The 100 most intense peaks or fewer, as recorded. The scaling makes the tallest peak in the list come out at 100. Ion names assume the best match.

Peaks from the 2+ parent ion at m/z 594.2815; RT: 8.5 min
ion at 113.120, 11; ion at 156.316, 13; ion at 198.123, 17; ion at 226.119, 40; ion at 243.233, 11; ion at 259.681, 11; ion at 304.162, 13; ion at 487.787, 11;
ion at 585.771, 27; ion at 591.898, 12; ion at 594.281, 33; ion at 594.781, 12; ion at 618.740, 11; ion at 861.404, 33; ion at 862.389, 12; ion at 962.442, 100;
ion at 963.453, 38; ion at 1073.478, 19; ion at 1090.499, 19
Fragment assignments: 304.162 -> y2+, 962.442 -> y8+, 1090.499 -> y9+, 226.119 -> b2+, 1073.478 -> y9-NH3+, 198.123 -> a2+, 585.771 -> prec-NH3++, 594.281 -> prec++, 594.781 -> prec++ isotope, 963.453 -> y8+ isotope
ID: PQTGEELEER (high)
Bonds covered: 3 of 9 | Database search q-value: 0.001 | Protein: Glu/Leu/Phe/Val dehydrogenase (CPZ25_019405, A0A4P9CF56) | Termini: one end was not made by the enzyme | Order taken from the database: T3-E8, E9-R10

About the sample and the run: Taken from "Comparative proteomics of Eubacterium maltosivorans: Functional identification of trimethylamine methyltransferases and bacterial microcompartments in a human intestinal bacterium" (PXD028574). This sample is of Eubacterium maltosivorans origin. Recorded for this sample: material: cells; medium: basal medium with 2.5 g/L peptone and 2.5 g/L yeast extract; treatment: carnitine; dose: 20 mM; time: late exponential phase. Protease used: trypsin. Spectra from Orbitrap Exploris 480, fragmentation method HCD.